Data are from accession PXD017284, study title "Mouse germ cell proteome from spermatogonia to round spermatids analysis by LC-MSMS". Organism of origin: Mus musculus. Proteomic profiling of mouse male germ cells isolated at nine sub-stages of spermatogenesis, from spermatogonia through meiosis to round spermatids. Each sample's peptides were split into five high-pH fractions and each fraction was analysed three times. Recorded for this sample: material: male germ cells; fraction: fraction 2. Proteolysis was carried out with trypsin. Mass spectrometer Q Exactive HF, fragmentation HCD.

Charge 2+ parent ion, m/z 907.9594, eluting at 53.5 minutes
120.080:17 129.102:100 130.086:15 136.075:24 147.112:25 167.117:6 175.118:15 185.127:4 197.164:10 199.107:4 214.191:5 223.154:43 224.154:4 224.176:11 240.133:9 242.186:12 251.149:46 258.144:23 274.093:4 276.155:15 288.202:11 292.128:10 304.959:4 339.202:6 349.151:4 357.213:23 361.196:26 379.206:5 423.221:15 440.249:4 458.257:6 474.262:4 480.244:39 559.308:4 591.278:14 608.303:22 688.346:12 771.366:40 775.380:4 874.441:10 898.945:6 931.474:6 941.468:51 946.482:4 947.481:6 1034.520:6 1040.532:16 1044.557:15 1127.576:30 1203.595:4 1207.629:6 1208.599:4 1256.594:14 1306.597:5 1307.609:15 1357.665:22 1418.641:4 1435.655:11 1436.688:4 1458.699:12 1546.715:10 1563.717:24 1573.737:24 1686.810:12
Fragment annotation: 147.112 y1; 276.155 y2; 423.221 y3; 480.244 y4; 608.303 y5; 771.366 y6; 941.468 y8; 1040.532 y9; 1127.576 y10; 1256.594 y11; 1357.665 y12; 1458.699 y13; 1573.737 y14; 1686.810 y15; 242.186 b2; 357.213 b3; 458.257 b4; 559.308 b5; 688.346 b6; 775.380 b7; 874.441 b8; 931.474 b9; 1044.557 b10; 1207.629 b11; 129.102 y1-H2O; 130.086 y1-NH3; 258.144 y2-H2O; 591.278 y5-NH3; 224.176 b2-H2O; 339.202 b3-H2O; 440.249 b4-H2O; 214.191 a2; 898.945 precursor-H2O^2; 292.128 int YQ; 349.151 int YQG; 120.080 immonium F; 136.075 immonium Y
Peptide call: KLDTTESVGIYQGFEK (99%)
Mods: none
Precursor error: -3.1 ppm
Explained intensity: 70%
Protein's organism: Mus musculus
Order taken from the database: none